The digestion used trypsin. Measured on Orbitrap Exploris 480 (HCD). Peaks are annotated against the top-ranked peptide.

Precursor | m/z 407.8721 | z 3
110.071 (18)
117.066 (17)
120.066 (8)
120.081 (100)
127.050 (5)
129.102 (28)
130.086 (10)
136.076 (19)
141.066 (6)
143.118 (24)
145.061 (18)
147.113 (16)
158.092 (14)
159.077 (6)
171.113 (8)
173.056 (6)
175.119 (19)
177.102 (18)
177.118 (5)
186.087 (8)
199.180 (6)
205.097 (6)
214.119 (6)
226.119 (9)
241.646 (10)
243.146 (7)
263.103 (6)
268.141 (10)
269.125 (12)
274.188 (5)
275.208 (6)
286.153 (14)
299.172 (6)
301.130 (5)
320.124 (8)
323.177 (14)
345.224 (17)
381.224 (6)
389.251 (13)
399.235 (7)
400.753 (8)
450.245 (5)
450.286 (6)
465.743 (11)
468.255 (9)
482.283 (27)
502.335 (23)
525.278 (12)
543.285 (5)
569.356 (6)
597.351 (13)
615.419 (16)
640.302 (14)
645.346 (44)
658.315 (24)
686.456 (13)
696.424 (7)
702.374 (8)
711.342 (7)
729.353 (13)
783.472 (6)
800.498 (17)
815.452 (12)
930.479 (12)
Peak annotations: y1 +R (175.119), y2 +V (274.188), y3 +A (345.224), y4 +H (482.283), y4++ (241.646), y5 +Y (645.346), y5++ (323.177), y7 +GI (815.452), y8 +D (930.479), y8++ (465.743), b2 +SG (145.061), y1-NH3 (158.092), b2-H2O (127.050), a2 (117.066), internal-GI-CO (143.118), internal-GI (171.113), internal-DG (173.056), internal-GF-CO (177.102), internal-GF (205.097), internal-FD (263.103), internal-YH (301.130), internal-GFD (320.124), Imm-H (110.071), Imm-F (120.081), Imm-Y (136.076)
Match: SGFDGIYHAVR, probability 0.99
Elemental formula: C55H80N16O16; Intensity explained: 52%; Bond coverage: 8 of 10
Probable second peptide in the scan: ERISGDAVNALLNKK, charge 4, m/z 407.73; its peaks: y1 (147.113), y2 (275.208), b2 (286.153), y3 (389.251), b3 (399.235), y4 (502.335), b5 (543.285), y5 (615.419), b6 (658.315), y6 (686.456), b7 (729.353), y7 (800.498)